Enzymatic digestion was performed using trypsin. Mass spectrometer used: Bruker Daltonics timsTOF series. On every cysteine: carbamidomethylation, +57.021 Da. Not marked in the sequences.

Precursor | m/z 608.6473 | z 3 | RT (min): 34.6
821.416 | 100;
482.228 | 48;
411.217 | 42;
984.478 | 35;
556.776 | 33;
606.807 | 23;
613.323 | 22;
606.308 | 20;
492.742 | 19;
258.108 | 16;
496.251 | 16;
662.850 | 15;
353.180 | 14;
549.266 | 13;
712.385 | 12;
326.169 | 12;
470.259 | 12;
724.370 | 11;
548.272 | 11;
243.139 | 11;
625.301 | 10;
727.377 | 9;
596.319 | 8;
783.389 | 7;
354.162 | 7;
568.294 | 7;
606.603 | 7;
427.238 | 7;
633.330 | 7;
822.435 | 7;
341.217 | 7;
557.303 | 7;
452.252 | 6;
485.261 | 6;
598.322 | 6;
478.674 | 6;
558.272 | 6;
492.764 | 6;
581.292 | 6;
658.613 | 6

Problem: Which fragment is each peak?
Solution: y4 496.251, y5 625.301, y6 724.370, y7 821.416, y7(2+) 411.217, y8 984.478, y8(2+) 492.742, y9(2+) 556.776, y10(2+) 606.308, y11(2+) 662.850, y12(2+) 727.377, b2 243.139, b5 613.323, b6 712.385, b3-H2O 353.180, b3-NH3 354.162, b4-H2O 482.228, b7-H2O 822.435, internal QE 258.108, internal LVQ 341.217, internal QELV 470.259, y10(2+) M+1 606.807

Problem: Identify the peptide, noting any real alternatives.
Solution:
1) ELQELVQYPVEHPDK - 99%

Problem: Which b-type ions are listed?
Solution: b2, b5 and b6.

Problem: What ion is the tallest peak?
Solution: You are looking at y7 at m/z 821.416, which corresponds to the last 7 residues (PVEHPDK), charge 1+.